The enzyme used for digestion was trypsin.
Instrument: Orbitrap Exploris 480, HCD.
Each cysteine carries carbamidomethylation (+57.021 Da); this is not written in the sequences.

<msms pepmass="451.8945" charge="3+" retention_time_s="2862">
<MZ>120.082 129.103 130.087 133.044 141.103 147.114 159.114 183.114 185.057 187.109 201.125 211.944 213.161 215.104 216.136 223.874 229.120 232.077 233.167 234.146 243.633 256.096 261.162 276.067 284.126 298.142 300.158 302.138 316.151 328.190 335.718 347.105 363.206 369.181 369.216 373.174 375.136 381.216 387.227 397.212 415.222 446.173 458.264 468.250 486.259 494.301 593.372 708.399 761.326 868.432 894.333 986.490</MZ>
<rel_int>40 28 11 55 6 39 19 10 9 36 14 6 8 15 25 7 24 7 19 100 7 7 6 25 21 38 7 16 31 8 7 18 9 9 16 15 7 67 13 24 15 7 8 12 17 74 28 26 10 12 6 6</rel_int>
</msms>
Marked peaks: 147.11 = y1; 234.15 = y2; 381.22 = y3; 494.30 = y4; 593.37 = y5; 708.40 = y6; 868.43 = y7; 229.12 = b2; 316.15 = b3; 415.22 = b4; 486.26 = b5; 761.33 = b7; 129.10 = y1-H2O; 130.09 = y1-NH3; 216.14 = y2-H2O; 363.21 = y3-H2O; 298.14 = b3-H2O; 397.21 = b4-H2O; 468.25 = b5-H2O; 201.13 = a2; 387.23 = a4; 458.26 = a5; 159.11 = internal SV-CO; 187.11 = internal SV; 213.16 = internal VL; 215.10 = internal DV; 232.08 = internal AC; 233.17 = internal LF-CO; 261.16 = internal LF; 276.07 = internal CD; 284.13 = internal DSV-H2O; 302.14 = internal DSV; 328.19 = internal DVL; 347.11 = internal ACD; 373.17 = internal DSVA; 375.14 = internal CDV; 446.17 = internal VACD; 120.08 = immonium F; 133.04 = immonium C(cam)
Ranking:
1. LDSVACDVLFSK: 0.99
Modifications: only the fixed ones; Monoisotopic mass: 1352.6646 Da; Mass error: -2.2 ppm; Explained intensity: 90%; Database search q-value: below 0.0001